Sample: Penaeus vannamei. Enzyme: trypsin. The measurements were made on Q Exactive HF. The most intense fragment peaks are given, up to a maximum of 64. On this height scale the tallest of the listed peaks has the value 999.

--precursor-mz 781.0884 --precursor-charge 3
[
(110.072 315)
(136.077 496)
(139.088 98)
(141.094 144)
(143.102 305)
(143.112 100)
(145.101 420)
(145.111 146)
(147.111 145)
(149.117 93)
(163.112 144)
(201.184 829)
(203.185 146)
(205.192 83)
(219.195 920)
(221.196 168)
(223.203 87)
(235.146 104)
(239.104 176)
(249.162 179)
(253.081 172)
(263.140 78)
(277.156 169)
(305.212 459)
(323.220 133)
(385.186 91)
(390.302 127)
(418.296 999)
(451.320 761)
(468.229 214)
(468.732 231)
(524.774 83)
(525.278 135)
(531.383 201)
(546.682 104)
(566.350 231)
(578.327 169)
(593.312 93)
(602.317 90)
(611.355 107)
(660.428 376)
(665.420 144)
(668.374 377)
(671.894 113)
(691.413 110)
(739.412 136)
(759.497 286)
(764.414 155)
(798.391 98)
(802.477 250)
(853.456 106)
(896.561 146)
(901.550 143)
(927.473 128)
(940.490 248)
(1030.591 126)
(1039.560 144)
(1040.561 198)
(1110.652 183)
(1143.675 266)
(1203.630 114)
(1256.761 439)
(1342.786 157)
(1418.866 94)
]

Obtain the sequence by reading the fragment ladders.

Neutral precursor mass: 2340.243 Da, from m/z 781.0884 at charge 3+.

y ladder, starting at 19.018 for water plus a proton, read from the C-terminus:
y1 451.320: +432.302 = K(+304.21)
y2 611.355: +160.035 = C(+57.02)
y3 668.374: +57.019 = G
y4 739.412: +71.038 = A
y5 853.456: +114.044 = N
y6 940.490: +87.034 = S
y7 1039.560: +99.070 = V
From the last y ion to the whole peptide (MH+): 1301.69 = an unassigned stretch

b ladder, read from the N-terminal end, beginning with a proton (1.007):
b(n) 764.414: +763.407 = an unassigned stretch
b(n) 927.473: +163.059 = Y
b(n) 1040.561: +113.088 = L/I
b(n) 1203.630: +163.069 = Y

Given the precursor mass, the b ion at 1203.630 and the y ion at 1039.560 break bonds that are 99.07 apart: V

What the steps support is [763.407]YLYVVSNAGC(+57.02)K(+304.21); they leave the rest open. I and L are not distinguished.

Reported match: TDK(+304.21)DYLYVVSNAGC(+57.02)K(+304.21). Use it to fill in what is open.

763.407: TDK(+304.21)D, 763.402 by calculation
Whole peptide: calculated 2340.225 Da, measured 2340.243.

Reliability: 90%
Assigned peaks: {"y1": 451.320, "y2": 611.355, "y3": 668.374, "y4": 739.412, "y5": 853.456, "y6": 940.490, "y7": 1039.560, "b4": 764.414, "b5": 927.473, "b6": 1040.561, "b7": 1203.630, "b7^2+": 602.317, "b7-H2O^2+": 593.312, "imm. Y": 136.077}